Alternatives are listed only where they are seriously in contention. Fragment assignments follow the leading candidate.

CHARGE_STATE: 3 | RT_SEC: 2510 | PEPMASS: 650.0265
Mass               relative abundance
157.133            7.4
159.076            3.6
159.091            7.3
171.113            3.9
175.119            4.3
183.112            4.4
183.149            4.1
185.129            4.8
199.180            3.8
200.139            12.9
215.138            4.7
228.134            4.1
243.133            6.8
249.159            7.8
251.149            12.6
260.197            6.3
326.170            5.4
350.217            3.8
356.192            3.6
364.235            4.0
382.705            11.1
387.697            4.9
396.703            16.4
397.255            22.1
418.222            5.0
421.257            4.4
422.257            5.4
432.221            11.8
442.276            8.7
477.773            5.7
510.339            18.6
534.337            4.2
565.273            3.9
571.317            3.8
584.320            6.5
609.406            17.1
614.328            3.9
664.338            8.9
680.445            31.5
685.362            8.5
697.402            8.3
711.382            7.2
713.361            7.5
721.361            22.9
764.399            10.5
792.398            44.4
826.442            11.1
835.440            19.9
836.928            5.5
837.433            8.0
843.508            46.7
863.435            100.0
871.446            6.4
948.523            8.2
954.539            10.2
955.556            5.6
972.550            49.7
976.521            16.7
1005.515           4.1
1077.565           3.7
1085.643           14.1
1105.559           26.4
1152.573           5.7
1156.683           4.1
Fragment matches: 863.44 = b9; 972.55 = y8; 843.51 = y7; 792.40 = b8; 680.45 = y6; 1105.56 = b11; 721.36 = b7; 397.26 = y3; 835.44 = a9; 510.34 = y4; 609.41 = y5; 976.52 = b10; 396.70 = b8++; 1085.64 = y9; 251.15 = internal-LH; 432.22 = b9++; 764.40 = a8; 954.54 = y8-H2O; 664.34 = b6; 948.52 = a10; 157.13 = internal-AI-CO; 243.13 = internal-IE; 260.20 = y2; 477.77 = y8-H2O++; 422.26 = y7++; 387.70 = b8-H2O++; 185.13 = internal-AI; 215.14 = internal-IE-CO; 421.26 = internal-AVLH; 228.13 = internal-VGA; 364.24 = internal-LHL; 565.27 = b5; 171.11 = internal-AV; 350.22 = internal-VLH; 1077.57 = a11
First choice: TRYSGVGAAIEYAVLHLK
Match probability: 99%
Chemical formula: C89H142N24O25; Order not fixed by the main ion series: T1-G5, L17-K18

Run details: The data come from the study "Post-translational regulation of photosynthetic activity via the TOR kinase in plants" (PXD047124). The origin of the sample is Nicotiana benthamiana. Proteins were digested with trypsin. Tandem mass spectra were obtained on Q Exactive by means of HCD fragmentation.